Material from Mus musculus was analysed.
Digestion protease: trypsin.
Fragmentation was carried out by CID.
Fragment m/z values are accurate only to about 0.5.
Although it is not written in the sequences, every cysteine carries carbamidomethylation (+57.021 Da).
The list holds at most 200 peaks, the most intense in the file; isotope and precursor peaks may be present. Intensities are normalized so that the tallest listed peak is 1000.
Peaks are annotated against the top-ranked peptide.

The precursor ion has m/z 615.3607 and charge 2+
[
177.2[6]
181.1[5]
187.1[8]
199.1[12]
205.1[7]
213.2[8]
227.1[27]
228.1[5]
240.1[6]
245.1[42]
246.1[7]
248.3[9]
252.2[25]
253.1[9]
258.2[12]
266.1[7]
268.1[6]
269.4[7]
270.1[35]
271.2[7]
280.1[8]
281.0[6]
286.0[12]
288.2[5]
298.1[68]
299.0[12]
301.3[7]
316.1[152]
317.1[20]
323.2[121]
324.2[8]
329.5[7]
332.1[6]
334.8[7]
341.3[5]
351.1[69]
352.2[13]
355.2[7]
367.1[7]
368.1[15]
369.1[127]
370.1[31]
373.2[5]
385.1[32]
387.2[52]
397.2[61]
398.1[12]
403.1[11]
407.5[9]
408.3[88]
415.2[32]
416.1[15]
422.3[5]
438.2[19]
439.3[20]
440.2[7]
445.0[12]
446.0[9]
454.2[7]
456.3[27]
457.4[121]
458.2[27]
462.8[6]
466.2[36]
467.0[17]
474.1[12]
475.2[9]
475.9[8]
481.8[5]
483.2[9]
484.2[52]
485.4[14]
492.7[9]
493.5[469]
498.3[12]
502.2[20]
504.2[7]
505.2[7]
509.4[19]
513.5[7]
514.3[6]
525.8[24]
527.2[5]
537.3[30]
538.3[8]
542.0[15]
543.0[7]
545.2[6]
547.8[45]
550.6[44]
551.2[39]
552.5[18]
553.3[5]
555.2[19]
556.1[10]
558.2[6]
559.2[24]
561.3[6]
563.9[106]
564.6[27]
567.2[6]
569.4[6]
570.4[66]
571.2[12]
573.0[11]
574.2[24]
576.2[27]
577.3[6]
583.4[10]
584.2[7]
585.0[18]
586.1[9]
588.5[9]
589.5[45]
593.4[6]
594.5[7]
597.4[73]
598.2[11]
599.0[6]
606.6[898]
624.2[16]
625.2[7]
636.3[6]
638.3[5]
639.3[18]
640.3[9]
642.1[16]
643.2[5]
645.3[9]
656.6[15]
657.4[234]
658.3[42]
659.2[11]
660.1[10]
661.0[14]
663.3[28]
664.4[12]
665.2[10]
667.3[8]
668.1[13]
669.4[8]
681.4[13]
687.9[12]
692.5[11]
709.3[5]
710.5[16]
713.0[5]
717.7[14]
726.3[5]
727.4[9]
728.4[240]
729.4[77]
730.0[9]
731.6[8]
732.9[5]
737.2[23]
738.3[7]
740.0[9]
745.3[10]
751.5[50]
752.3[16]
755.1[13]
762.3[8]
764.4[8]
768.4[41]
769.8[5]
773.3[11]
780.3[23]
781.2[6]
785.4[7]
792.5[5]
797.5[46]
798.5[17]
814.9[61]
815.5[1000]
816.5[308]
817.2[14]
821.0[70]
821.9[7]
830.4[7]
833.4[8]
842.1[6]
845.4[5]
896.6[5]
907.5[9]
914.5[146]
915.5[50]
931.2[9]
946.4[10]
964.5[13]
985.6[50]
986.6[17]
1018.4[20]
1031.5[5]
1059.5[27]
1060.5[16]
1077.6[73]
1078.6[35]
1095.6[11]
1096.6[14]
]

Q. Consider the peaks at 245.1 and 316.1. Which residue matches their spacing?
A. The distance between the peaks is 71.0, which fits the residue mass of alanine (A), 71.0.

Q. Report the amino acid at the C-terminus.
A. Lysine [K].

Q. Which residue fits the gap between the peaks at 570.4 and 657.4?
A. The difference is 87.0, which corresponds to serine (S), residue mass 87.0.

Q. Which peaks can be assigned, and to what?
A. 323.2 (y3) | 457.4 (y4) | 570.4 (y5) | 657.4 (y6) | 728.4 (y7) | 815.5 (y8) | 408.3 (y8^2) | 914.5 (y9) | 985.6 (y10) | 493.5 (y10^2) | 245.1 (b2) | 316.1 (b3) | 415.2 (b4) | 1077.6 (b11) | 439.3 (y4-H2O) | 797.5 (y8-H2O) | 227.1 (b2-H2O) | 298.1 (b3-H2O) | 397.2 (b4-H2O) | 484.2 (b5-H2O) | 1059.5 (b11-H2O) | 387.2 (a4) | 606.6 (prec-H2O^2) | 398.1 (b4-H2O isotope) | 440.2 (y4-H2O isotope) | 458.2 (y4 isotope) | 485.4 (b5-H2O isotope) | 658.3 (y6 isotope) | 729.4 (y7 isotope) | 798.5 (y8-H2O isotope) | 816.5 (y8 isotope) | 915.5 (y9 isotope) | 986.6 (y10 isotope) | 1060.5 (b11-H2O isotope) | 1078.6 (b11 isotope)

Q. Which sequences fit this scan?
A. EDAVSASLK(+6)GLK(+6), almost certain

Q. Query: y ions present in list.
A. y3, y4, y5, y6, y7, y8, y9 and y10.